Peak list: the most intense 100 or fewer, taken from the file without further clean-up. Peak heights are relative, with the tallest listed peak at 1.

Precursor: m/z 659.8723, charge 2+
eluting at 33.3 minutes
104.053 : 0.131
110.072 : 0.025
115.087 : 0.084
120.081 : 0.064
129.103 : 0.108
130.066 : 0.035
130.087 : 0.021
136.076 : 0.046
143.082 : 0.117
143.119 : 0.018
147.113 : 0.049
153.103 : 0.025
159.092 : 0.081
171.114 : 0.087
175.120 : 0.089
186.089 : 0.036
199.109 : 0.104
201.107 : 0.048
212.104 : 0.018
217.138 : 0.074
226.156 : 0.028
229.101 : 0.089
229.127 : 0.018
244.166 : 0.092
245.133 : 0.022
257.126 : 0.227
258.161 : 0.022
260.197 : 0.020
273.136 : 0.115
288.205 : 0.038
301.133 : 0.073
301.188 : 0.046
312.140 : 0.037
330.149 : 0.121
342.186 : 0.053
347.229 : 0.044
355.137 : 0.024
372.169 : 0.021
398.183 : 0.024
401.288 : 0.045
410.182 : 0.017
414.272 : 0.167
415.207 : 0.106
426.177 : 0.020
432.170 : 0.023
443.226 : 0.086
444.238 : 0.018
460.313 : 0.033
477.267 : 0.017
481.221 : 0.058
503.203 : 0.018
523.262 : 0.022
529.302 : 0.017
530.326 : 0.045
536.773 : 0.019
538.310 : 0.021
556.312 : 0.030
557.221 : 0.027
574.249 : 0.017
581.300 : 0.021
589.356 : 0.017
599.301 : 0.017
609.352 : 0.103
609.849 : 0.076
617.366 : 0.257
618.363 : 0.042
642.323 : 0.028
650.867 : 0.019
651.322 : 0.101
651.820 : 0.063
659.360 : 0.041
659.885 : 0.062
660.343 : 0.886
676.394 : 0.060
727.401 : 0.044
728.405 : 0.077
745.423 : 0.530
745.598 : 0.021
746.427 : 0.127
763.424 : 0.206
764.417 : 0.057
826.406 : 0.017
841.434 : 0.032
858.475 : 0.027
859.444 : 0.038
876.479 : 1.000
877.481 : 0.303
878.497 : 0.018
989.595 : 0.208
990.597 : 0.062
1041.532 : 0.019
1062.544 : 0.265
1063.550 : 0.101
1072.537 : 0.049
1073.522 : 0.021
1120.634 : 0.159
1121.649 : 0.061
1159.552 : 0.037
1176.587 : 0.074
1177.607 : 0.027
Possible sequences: {"TPMILSSELSLK": "near certain"}
Molecular formula: C58H103N13O19S; Calculated mass: 1317.7214 Da; Precursor error: +6.6 ppm; Intensity explained: 30%; Cleavages seen: 11 of 11; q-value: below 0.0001; From protein: WbqC family protein (C3Y92_20085, A0A4P6HQJ1); Measured neutral mass: 1317.730 Da; Stretches of unproven order: none
Fragment assignments: 104.053 (immonium M); 129.103 (y1-H2O); 130.087 (y1-NH3); 147.113 (y1); 171.114 (a2); 199.109 (b2); 260.197 (y2); 312.140 (b3-H2O); 330.149 (b3); 342.186 (int PMI); 347.229 (y3); 443.226 (b4); 460.313 (y4); 538.310 (b5-H2O); 556.312 (b5); 589.356 (y5); 609.352 (y11++); 609.849 (y11++ iso1); 650.867 (prec-H2O++); 676.394 (y6); 745.423 (y7-H2O); 746.427 (y7-H2O iso1); 763.424 (y7); 859.444 (b8); 989.595 (y9); 990.597 (y9 iso1); 1041.532 (b10-H2O); 1120.634 (y10)
Apparently also in the isolation window: AANWMQSELLR (2+), giving 143.082 (b2); 175.120 (y1); 257.126 (b3); 288.205 (y2); 401.288 (y3); 574.249 (b5); 617.366 (y5); 1062.544 (y8); 1176.587 (y9)

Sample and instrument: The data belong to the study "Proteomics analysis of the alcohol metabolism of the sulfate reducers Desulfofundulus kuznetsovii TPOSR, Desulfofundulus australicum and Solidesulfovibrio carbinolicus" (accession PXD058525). Conditions of this sample: material: cells; genotype: wild type; treatment: electron donor: methanol; dose: 20 mM; medium: sulfate basal medium with cobalt and vitamin B12; time: mid-exponential phase. Proteins were cut into peptides with trypsin. Instrument and fragmentation method: Orbitrap Exploris 480, HCD.